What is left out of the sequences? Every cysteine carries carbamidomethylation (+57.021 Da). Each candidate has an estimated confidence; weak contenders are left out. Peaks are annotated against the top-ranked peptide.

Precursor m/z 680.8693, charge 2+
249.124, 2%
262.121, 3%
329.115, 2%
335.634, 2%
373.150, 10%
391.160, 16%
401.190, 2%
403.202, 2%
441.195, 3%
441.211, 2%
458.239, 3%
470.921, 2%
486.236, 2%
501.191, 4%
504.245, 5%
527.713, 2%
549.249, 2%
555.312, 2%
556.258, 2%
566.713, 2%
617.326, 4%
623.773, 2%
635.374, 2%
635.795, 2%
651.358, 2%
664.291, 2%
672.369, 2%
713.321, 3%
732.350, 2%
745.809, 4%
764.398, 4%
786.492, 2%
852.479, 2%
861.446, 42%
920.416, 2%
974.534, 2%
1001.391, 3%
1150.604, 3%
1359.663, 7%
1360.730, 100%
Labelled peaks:
mz,ion
635.374,y5
1150.604,y10
441.195,b4
672.369,prec-NH3 2+
1360.730,prec
Shortlist:
- PIDDTIAFLIDK - low, 55%

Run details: Sample: Akkermansia muciniphila ATCC BAA-835. Sample conditions: strain: ATCC BAA-835; treatment: monoculture; medium: BHI base medium; material: cell pellet; time: 24 h. Digest: trypsin. Spectrometer: timsTOF Pro.